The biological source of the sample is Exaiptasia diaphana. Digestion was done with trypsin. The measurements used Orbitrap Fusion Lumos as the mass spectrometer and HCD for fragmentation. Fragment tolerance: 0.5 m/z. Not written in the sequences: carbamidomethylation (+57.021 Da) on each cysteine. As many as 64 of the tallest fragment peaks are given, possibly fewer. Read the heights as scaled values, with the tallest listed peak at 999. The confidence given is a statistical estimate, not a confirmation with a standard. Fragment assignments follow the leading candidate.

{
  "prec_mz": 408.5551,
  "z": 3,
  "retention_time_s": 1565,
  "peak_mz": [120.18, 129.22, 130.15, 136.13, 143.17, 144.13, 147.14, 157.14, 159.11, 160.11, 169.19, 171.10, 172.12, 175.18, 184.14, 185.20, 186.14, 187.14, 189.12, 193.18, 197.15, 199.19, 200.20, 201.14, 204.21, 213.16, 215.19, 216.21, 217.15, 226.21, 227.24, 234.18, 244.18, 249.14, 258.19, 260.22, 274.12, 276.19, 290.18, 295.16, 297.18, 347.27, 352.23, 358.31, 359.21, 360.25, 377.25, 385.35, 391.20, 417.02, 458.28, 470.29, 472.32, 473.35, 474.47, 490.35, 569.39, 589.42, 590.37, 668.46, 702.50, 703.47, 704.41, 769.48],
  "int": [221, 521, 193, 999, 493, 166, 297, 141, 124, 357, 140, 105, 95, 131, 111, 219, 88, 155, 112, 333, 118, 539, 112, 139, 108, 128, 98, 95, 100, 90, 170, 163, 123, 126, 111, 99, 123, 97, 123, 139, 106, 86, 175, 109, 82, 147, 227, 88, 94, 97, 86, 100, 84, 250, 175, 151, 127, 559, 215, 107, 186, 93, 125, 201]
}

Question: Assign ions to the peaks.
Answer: 147.14 y1; 234.18 y2; 347.27 y3; 589.42 y5; 295.16 y5²⁺; 704.41 y6; 417.02 y7²⁺; 129.22 y1-H2O; 249.14 a2; 136.13 immonium Y; 590.37 y5+i

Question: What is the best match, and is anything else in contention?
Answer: YLDKDIEISK
Probability correct: 99%
Other candidates: none found

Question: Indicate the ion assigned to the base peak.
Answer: m/z: 136.13 | Ion: immonium Y | Description: the immonium ion of tyrosine

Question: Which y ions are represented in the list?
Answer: y1, y2, y3, y5, y6 and y7.